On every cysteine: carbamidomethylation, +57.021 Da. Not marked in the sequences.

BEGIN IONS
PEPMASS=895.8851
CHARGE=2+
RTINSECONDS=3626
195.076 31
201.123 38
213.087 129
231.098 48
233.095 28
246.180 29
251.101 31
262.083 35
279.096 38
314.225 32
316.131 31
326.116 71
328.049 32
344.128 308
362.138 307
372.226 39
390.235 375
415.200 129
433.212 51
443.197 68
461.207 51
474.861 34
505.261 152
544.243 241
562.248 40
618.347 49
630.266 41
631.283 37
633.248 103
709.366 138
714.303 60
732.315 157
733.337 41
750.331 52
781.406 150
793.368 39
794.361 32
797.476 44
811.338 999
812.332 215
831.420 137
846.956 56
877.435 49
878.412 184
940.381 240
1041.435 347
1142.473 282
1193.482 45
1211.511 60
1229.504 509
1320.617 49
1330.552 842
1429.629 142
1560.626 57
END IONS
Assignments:
811.338  y_6
940.381  y_7 +E
1041.435  y_8 +T
1142.473  y_9 +T
1229.504  y_10 +S
1330.552  y_11 +T
1429.629  y_12 +V
231.098  b_2 +ET
362.138  b_3 +M
461.207  b_4 +V
562.248  b_5 +T
750.331  b_7 +ST
1320.617  b_12
1211.511  y_10-18
213.087  b_2-18
344.128  b_3-18
443.197  b_4-18
544.243  b_5-18
631.283  b_6-18
732.315  b_7-18
433.212  a_4
201.123  internal-VT
233.095  internal-TM
630.266  internal-PSRCE
Match: ETMVTSTTEPSRCEY 0.99
Modifications: only the fixed ones
Precursor error: +3.2 ppm
Backbone bonds with an ion: 9 of 14
Source protein: Glucosidase 2 subunit beta (PRKCSH, P14314)
Position in protein: 488-502
Taxon: Homo sapiens
Precursor neutral mass: 1789.756 Da
Residues whose order the peaks leave open: E1-T2, P10-R12, C13-Y15

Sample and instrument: This one is from Homo sapiens. Sample conditions: material: cell lysate tryptic digest; method: 1D RP UHPLC-MS/MS, 240 min gradient. These are HCD spectra.